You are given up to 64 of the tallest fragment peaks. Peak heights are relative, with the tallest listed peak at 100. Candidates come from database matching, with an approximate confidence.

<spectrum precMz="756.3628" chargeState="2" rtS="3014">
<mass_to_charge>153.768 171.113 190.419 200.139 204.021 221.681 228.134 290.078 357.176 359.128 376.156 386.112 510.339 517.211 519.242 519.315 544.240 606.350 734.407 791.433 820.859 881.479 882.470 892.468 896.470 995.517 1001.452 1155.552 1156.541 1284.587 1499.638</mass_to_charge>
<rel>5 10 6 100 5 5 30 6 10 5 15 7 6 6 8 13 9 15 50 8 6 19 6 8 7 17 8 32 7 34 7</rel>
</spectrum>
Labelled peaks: 200.139 a2, 734.407 y8, 1284.587 y12, 1155.552 y11, 228.134 b2, 881.479 y9, 995.517 y10, 606.350 y6, 519.315 y5, 357.176 b3, 517.211 b4, 290.078 internal-EC[Carbamidomethyl]
Possible peptides:
  [Carbamidomethyl]-GLEC[Carbamidomethyl]NFGASSTALK	70%
  something else	30%
Neutral mass: 1510.711 Da

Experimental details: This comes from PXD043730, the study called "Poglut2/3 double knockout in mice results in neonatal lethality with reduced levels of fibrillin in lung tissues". The sample originates from Mus musculus. The protease used was trypsin. Instrument used: Q Exactive. Fragmentation used: HCD.